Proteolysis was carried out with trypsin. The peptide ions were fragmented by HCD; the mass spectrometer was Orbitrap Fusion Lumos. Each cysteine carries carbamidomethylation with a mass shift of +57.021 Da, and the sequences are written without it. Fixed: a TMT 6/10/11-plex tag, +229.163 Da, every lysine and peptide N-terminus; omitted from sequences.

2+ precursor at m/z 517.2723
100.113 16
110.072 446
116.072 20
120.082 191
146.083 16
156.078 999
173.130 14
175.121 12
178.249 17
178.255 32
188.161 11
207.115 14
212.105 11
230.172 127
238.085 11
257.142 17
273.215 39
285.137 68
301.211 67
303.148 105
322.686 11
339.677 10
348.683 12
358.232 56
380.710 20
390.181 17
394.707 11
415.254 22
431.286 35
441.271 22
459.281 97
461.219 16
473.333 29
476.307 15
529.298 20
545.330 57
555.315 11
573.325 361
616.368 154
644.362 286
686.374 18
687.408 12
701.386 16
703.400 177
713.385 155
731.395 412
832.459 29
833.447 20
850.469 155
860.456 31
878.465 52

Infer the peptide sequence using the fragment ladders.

For precursor m/z 517.2723 and charge 2+: neutral mass 1032.530 Da.

y ladder as read from the C-terminus, with water plus a proton (19.018) as the base:
y1 156.078: +137.060 = H
y2 303.148: +147.070 = F
y3 390.181: +87.033 = S
y4 461.219: +71.038 = A
The gap from the last y ion to the whole peptide (MH+) is 572.32, which corresponds to an open gap

With a proton (1.007) as the starting point, the b ladder from the N-terminus reads:
b1 301.211: +300.204 = A with the terminal +229.16
b2 358.232: +57.021 = G
b3 459.281: +101.049 = T
b4 573.325: +114.044 = N
b5 644.362: +71.037 = A
b6 731.395: +87.033 = S
b7 878.465: +147.070 = F
Remainder from the last b ion to MH+ minus water: 137.06 = H

Result: AGTNASFH, 1032.519 Da (calculated).

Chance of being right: 99%
Annotation:
156.08  y1
303.15  y2
390.18  y3
461.22  y4
301.21  b1
358.23  b2
459.28  b3
573.33  b4
644.36  b5
731.40  b6
878.47  b7
285.14  y2-H2O
441.27  b3-H2O
555.32  b4-H2O
713.39  b6-H2O
860.46  b7-H2O
273.22  a1
431.29  a3
545.33  a4
616.37  a5
703.40  a6
850.47  a7
110.07  immonium H
120.08  immonium F
230.17  intact tag